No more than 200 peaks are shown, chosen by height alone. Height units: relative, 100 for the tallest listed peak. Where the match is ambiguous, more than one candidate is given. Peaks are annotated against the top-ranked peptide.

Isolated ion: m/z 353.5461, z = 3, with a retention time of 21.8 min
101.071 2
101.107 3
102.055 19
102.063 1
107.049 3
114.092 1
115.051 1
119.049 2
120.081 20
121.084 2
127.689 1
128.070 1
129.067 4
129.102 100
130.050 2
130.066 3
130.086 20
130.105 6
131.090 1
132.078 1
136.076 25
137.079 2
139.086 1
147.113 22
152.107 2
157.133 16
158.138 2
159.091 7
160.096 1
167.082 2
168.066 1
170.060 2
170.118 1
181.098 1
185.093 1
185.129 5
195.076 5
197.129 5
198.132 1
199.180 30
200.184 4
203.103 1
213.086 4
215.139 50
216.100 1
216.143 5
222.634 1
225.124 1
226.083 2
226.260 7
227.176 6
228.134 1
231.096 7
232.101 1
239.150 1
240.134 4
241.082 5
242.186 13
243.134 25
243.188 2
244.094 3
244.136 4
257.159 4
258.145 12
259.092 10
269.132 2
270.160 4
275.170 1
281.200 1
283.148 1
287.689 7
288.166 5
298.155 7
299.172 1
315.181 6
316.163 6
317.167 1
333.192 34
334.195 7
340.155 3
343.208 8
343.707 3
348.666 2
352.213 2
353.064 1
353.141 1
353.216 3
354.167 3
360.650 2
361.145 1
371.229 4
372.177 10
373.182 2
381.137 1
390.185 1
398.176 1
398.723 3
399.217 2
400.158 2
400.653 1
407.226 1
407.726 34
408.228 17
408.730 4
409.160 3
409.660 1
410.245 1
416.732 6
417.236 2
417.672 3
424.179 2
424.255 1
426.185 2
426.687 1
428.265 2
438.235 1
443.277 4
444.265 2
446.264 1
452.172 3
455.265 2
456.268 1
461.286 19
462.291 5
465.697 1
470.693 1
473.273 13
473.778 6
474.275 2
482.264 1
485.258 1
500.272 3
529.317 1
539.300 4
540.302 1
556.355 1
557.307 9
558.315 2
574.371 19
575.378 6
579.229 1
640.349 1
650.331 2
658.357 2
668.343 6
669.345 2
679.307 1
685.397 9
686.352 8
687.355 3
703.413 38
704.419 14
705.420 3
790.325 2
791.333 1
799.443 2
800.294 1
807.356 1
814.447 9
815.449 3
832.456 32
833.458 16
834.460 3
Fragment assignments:
mz,ion
101.107,Imm-K
102.055,Imm-E
129.102,y1-H2O
130.086,y1-NH3
131.090,y1-NH3 M+1
147.113,y1
159.091,Imm-W
160.096,Imm-W M+1
199.180,a2
200.184,a2 M+1
222.634,y3-NH3 2+
227.176,b2
287.689,y4 2+
315.181,y2-H2O
316.163,y2-NH3
317.167,y2-NH3 M+1
333.192,y2
334.195,y2 M+1
343.208,y5-H2O 2+
343.707,y5-H2O 2+ M+1
353.216,internal ELK-H2O
354.167,internal LEE-H2O
371.229,internal ELK
372.177,internal LEE
373.182,internal LEE M+1
407.726,y6-H2O 2+
408.228,y6-H2O 2+ M+1
408.730,y6-H2O 2+ M+2
416.732,y6 2+
417.236,y6 2+ M+1
428.265,internal LKW
443.277,y3-H2O
461.286,y3
462.291,y3 M+1
473.273,y7 2+
473.778,y7 2+ M+1
474.275,y7 2+ M+2
485.258,b4
500.272,internal EELK
557.307,internal ELKW
558.315,internal ELKW M+1
574.371,y4
575.378,y4 M+1
685.397,y5-H2O
703.413,y5
704.419,y5 M+1
705.420,y5 M+2
814.447,y6-H2O
815.449,y6-H2O M+1
832.456,y6
833.458,y6 M+1
834.460,y6 M+2
Possible peptides:
  LLEELKWK [99%]
Cleavages seen: 7 of 7 | From protein: Butyrophilin subfamily 1 member A1 (BTN1A1, Q13410) | Residues: 289-296 | Taxon: Homo sapiens | Neutral mass: 1057.616 Da | Order not shown by the fragments: none

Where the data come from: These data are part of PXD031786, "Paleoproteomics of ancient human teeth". The sample derives from Homo sapiens. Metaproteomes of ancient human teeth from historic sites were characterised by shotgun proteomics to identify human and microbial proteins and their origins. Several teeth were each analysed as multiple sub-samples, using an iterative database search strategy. Sample conditions: material: ancient tooth. The digestion used trypsin. The experiment used Orbitrap Exploris 480 as its mass spectrometer.